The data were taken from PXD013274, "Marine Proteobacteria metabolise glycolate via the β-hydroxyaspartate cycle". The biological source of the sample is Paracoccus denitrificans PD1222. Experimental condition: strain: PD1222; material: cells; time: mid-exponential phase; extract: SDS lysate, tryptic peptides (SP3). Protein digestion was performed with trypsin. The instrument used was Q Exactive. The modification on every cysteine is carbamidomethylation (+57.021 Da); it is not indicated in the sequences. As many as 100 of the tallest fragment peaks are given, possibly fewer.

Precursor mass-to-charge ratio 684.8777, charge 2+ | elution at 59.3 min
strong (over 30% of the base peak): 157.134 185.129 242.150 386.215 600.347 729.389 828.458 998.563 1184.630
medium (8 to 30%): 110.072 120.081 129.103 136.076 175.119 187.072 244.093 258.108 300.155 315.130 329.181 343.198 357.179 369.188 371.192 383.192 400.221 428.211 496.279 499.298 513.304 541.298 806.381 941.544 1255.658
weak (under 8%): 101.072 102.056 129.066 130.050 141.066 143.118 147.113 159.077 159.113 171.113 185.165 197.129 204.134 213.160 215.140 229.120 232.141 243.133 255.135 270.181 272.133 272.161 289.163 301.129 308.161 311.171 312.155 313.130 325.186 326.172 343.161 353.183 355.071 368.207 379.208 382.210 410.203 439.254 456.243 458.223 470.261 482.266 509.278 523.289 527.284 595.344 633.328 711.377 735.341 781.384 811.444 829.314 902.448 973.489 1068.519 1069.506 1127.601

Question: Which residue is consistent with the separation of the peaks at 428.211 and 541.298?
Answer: Taking the difference yields 113.087, in agreement with leucine or isoleucine (L/I), residue mass 113.084.

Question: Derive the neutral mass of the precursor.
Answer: 1367.741 Da, where the mass equals 2 times (m/z − 1.00728).

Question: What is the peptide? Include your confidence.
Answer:
#1 LAGEGLVETLPNR, 99%

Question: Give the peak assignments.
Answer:
y6	729.389
y7	828.458
y3	386.215
y9	998.563
a2	157.134
b2	185.129
y5	600.347
y11	1184.630
b3	242.150
int GE	187.072
int GEG	244.093
y4	499.298
y8	941.544
y1	175.119
y3-NH3	369.188
a6	513.304
a5	400.221
b5	428.211
int EGL	300.155
a4	343.198
int AGE	258.108
int GEGL	357.179
b4	371.192
int AGEG	315.130
y12	1255.658
b6	541.298
b5-H2O	410.203
int LV-CO	185.165
y6-H2O	711.377
int AG	129.066
int GLV	270.181
int GL	171.113
b4-H2O	353.183
int GL-CO	143.118
y10	1127.601
int TL	215.140
int GE-CO	159.077
int LV	213.160
y2	289.163
Imm-E	102.056
b6-H2O	523.289
int LPN	325.186
y3-H2O	368.207
int TL-H2O	197.129
int VE	229.120
y2-NH3	272.133
int AG-CO	101.072

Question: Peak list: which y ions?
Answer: y1, y2, y3, y4, y5, y6, y7, y8, y9, y10, y11 and y12.

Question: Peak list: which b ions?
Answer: b2, b3, b4, b5 and b6.

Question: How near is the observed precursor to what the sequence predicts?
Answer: Error in ppm: 0.0 (calculated m/z 684.8777).

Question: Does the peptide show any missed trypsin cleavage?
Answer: Zero missed sites.